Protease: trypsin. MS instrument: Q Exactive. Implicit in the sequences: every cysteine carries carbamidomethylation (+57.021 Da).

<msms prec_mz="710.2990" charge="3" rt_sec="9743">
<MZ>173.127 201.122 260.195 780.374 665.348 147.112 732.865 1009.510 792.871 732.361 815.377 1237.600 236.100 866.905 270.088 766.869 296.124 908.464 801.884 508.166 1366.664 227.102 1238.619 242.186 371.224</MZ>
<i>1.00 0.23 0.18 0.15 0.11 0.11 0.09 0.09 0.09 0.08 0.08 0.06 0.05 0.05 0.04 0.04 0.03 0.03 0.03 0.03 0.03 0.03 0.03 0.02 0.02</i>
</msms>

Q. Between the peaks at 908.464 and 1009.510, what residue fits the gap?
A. The distance between the peaks is 101.046, which fits the residue mass of threonine (T), 101.048.

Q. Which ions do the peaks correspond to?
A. a2 (173.127) | b2 (201.122) | y2 (260.195) | y6 (780.374) | y5 (665.348) | y1 (147.112) | y12^2+ iso1 (732.865) | y8 (1009.510) | y12^2+ (732.361) | y13-98^2+ (766.869) | y7 (908.464) | y11 (1366.664) | int. PE (227.102) | y2-18 (242.186) | y3-18 (371.224)

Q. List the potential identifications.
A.
1. SLMS(ph)S(ph)PEDLTKDFEELK - probable, 95%

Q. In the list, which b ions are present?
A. b2.

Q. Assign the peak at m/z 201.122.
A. The m/z 201.122 peak is b2, meaning the first 2 residues (SL), charge 1+.